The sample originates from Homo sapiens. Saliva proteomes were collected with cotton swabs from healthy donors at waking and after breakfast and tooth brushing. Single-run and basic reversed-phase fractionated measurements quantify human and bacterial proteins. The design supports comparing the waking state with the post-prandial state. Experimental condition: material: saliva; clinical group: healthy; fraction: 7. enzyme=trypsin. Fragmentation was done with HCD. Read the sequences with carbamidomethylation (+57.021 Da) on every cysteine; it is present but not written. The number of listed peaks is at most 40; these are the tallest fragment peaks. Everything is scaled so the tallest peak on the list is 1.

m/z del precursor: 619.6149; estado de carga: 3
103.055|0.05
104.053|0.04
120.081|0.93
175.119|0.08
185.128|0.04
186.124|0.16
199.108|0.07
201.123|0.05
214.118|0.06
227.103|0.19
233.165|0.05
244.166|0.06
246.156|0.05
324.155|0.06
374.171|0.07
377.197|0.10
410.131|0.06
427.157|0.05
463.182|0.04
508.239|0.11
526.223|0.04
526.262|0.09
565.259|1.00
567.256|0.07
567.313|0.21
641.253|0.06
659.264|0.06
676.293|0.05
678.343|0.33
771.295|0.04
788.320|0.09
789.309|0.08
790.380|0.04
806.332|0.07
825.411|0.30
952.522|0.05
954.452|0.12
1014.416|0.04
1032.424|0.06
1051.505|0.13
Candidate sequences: {"DGNGTVDFPEFLGMMAR": "confident, 99%"}
Theoretical neutral mass: 1855.8233 Da | Precursor error: -0.2 ppm | Intensity explained: 80% | Bond coverage: 10 of 16 | Observed mass: 1855.823 Da
Annotation:
103.055|0.05 unknown
104.053|0.04 immonium M
120.081|0.93 immonium F
175.119|0.08 y1
185.128|0.04 unknown
186.124|0.16 unknown
199.108|0.07 internal PE-CO
201.123|0.05 internal TV
214.118|0.06 unknown
227.103|0.19 internal PE
233.165|0.05 unknown
244.166|0.06 unknown
246.156|0.05 y2
324.155|0.06 unknown
374.171|0.07 internal FPE
377.197|0.10 y3
410.131|0.06 unknown
427.157|0.05 b5-H2O
463.182|0.04 unknown
508.239|0.11 y4
526.223|0.04 b6-H2O
526.262|0.09 y9^2
565.259|1.00 y5
567.256|0.07 unknown
567.313|0.21 unknown
641.253|0.06 b7-H2O
659.264|0.06 b7
676.293|0.05 unknown
678.343|0.33 y6
771.295|0.04 unknown
788.320|0.09 b8-H2O
789.309|0.08 b8-NH3
790.380|0.04 unknown
806.332|0.07 b8
825.411|0.30 y7
952.522|0.05 unknown
954.452|0.12 y8
1014.416|0.04 b10-H2O
1032.424|0.06 b10
1051.505|0.13 y9